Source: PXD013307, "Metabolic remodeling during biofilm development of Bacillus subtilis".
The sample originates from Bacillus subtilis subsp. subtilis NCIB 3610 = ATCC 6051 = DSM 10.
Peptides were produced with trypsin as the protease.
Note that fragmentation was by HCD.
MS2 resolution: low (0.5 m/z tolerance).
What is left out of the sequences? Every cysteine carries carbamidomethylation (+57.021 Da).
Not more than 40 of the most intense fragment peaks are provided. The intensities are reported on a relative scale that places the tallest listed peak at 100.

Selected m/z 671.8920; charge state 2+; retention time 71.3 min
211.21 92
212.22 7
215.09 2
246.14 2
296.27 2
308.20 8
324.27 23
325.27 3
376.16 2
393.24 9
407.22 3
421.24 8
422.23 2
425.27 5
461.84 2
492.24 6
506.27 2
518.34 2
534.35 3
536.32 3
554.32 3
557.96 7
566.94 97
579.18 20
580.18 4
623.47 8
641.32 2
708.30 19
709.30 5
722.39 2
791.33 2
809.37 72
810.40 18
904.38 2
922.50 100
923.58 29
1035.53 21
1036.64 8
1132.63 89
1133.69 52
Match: PLPIITESVFAR, probability 0.99
Precursor error: +2.8 ppm
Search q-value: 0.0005
Taxon: Bacillus subtilis
Specificity: one end was not made by the enzyme
Peak identities:
* 246.14 = y2
* 492.24 = y4
* 579.18 = y5
* 708.30 = y6
* 809.37 = y7
* 922.50 = y8
* 1035.53 = y9
* 1132.63 = y10
* 566.94 = y10++
* 623.47 = y11++
* 211.21 = b2
* 308.20 = b3
* 421.24 = b4
* 534.35 = b5
* 376.16 = y3-NH3
* 791.33 = y7-H2O
* 904.38 = y8-H2O
* 557.96 = y10-H2O++
* 506.27 = a5
* 393.24 = y3 or a4
* 422.23 = b4 M+1
* 580.18 = y5 M+1
* 709.30 = y6 M+1
* 810.40 = y7 M+1
* 923.58 = y8 M+1
* 1036.64 = y9 M+1
* 1133.69 = y10 M+1